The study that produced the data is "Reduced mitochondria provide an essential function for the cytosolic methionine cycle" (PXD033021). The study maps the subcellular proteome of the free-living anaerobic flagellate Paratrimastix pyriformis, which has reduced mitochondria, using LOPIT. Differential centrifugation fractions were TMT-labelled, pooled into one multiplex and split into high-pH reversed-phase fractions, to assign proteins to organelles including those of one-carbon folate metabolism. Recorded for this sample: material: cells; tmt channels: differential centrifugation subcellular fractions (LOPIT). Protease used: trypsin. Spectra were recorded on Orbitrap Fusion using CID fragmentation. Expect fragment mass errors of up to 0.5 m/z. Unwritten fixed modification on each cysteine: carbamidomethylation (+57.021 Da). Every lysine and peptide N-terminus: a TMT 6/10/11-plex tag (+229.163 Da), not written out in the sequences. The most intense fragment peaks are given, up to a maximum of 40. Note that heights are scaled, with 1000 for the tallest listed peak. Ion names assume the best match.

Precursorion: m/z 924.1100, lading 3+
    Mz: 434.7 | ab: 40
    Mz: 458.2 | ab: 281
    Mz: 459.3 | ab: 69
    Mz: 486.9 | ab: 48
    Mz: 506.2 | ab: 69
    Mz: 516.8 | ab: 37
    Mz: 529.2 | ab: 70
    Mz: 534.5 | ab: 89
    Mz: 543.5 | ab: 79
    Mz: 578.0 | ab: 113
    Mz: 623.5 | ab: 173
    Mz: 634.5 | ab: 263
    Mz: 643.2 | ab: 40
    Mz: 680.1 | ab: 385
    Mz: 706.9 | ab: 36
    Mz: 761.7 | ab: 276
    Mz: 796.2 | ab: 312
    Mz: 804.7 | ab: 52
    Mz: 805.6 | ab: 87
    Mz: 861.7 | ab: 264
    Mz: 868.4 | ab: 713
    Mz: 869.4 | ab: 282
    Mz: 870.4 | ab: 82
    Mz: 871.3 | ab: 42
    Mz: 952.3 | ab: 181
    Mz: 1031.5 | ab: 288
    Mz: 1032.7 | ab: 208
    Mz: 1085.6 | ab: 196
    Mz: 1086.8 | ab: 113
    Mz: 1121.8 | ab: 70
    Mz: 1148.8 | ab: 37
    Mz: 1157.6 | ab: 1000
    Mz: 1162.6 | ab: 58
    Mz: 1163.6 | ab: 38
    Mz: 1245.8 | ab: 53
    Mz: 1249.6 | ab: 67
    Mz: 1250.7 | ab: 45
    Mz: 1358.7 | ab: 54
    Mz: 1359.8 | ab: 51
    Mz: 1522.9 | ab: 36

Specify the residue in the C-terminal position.
Arginine (R).

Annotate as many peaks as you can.
y4+ 458.2, y5+ 529.2, y6+ 643.2, y8+ 868.4, y8++ 434.7, y9+ 1031.5, y10+ 1162.6, y11+ 1249.6, y12++ 706.9, b7++ 486.9, b8+ 1085.6, b9+ 1245.8, b9++ 623.5, b10+ 1358.7, b10++ 680.1, b11++ 761.7, b14++ 952.3, b17++ 1121.8, b12-H2O++ 796.2, b13-H2O++ 861.7, y4+ M+1 459.3, y8+ M+1 869.4, b8+ M+1 1086.8, y10+ M+1 1163.6, y11+ M+1 1250.7, b10+ M+1 1359.8

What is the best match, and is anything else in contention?
VNNAQDTICIYSMYPQNAPADR (99%)

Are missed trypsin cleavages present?
No missed sites.

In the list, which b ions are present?
b7, b8, b9, b10, b11, b14 and b17.

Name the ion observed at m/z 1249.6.
m/z 1249.6 is due to y11+, that is, the last 11 residues (SMYPQNAPADR), charge 1+.